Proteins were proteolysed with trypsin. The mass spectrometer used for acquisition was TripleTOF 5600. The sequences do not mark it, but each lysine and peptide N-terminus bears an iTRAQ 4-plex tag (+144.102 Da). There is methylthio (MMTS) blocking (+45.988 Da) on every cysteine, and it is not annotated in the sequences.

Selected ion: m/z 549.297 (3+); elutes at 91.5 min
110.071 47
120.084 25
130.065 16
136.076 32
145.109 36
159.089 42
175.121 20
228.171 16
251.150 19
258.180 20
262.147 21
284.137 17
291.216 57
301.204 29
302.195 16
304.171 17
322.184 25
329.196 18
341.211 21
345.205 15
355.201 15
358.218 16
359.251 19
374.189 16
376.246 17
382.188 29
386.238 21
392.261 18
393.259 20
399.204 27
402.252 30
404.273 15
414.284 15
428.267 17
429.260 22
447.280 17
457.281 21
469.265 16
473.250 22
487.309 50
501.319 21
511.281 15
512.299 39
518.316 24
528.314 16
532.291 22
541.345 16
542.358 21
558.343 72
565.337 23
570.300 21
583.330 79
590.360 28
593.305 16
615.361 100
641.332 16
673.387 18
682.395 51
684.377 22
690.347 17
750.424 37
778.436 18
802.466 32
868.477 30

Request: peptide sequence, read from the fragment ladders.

The precursor has m/z 549.297 and charge 3+, which gives a neutral mass of 1644.869 Da.

y series, C-terminal residue first, counted from water plus a proton (19.018):
y1 175.121: +156.103 = R
y2 262.147: +87.026 = S
y3 399.204: +137.057 = H
y4 512.299: +113.095 = L/I
y5 583.330: +71.031 = A
y6 682.395: +99.065 = V
y7 868.477: +186.082 = W
MH+ exceeds the last y ion by 777.40, corresponding to a stretch of undetermined residues

b ions, from the N-terminus, starting at a proton (1.007):
b ion 487.309: +486.302 = a gap (could be R + W, after taking off the terminal +144.10, in either order)
b ion 558.343: +71.034 = A
b ion 615.361: +57.018 = G
b ion 778.436: +163.075 = Y

These steps get as far as <gap 486.302>AGYWVALHSR, leaving the gaps open. L is written for L/I.

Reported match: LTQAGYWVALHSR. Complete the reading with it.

The gap of 486.302 is [iTRAQ4plex]-LTQ, calculated 486.292.
Calculated mass 1644.886 Da; observed 1644.869 Da.

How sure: 99%
Fragment matches:
- 615.36: b5+
- 583.33: y5+
- 558.34: b4+
- 682.40: y6+
- 487.31: b3+
- 110.07: Imm-H
- 159.09: Imm-W
- 512.30: y4+
- 145.11: intact tag
- 136.08: Imm-Y
- 868.48: y7+
- 382.19: y3-NH3+
- 399.20: y3+
- 684.38: b11-NH3++
- 262.15: y2+
- 175.12: y1+
- 251.15: int(LH)
- 778.44: b6+